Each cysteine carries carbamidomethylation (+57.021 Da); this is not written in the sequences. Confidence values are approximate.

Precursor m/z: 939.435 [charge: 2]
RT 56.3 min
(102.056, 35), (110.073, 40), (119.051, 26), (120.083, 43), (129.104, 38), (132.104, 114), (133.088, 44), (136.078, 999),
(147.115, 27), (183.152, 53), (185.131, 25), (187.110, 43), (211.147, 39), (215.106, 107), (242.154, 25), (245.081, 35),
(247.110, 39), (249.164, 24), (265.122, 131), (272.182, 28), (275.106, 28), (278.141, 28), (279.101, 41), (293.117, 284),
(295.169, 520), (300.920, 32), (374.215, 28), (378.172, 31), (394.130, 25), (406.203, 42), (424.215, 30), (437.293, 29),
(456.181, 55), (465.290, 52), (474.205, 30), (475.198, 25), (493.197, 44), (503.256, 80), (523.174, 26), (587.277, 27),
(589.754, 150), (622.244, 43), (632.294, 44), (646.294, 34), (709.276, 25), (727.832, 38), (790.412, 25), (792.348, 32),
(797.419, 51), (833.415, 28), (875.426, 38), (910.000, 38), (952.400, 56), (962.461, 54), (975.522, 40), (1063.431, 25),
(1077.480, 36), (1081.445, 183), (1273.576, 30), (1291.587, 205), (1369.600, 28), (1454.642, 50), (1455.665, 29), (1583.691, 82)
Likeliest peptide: VDYDESKDEPIYEYL 99%
PTMs: none | Theoretical neutral mass: 1876.8255 Da | Share of listed intensity explained: 81% | Backbone bonds with an ion: 12 of 14 | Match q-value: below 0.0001 | From protein: HesB/YadR/YfhF family protein (CKN69_11325, A0A2R8A0Y4) | Location: 81-95 | Species: Carnobacterium divergens
Labelled peaks: y1 (132.104) | y2 (295.169) | y3 (424.215) | y4 (587.277) | y6 (797.419) | b2 (215.106) | b3 (378.172) | b4 (493.197) | b5 (622.244) | b6 (709.276) | b8 (952.400) | b9 (1081.445) | b10²⁺ (589.754) | b11 (1291.587) | b11²⁺ (646.294) | b12 (1454.642) | b12²⁺ (727.832) | b13 (1583.691) | b13²⁺ (792.348) | y3-H2O (406.203) | b9-H2O (1063.431) | b11-H2O (1273.576) | a2 (187.110) | int(PI-CO) (183.152) | int(PI) (211.147) | int(DE) (245.081) | int(YE-CO) (265.122) | int(YE-H2O) (275.106) | int(DY) (279.101) | int(YE) (293.117) | int(PIY) (374.215) | int(DYD) (394.130) | int(YEY) (456.181) | int(EPIY) (503.256) | int(DYDE) (523.174) | imm. E (102.056) | imm. Y (136.078)

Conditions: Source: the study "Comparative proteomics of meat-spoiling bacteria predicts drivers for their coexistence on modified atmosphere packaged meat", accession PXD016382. Sample conditions: material: bacterial cells; medium: meat simulation medium; time: exponential growth phase. Proteolytic enzyme: trypsin. The fragmentation method was HCD, and the measurements were made on Q Exactive HF-X.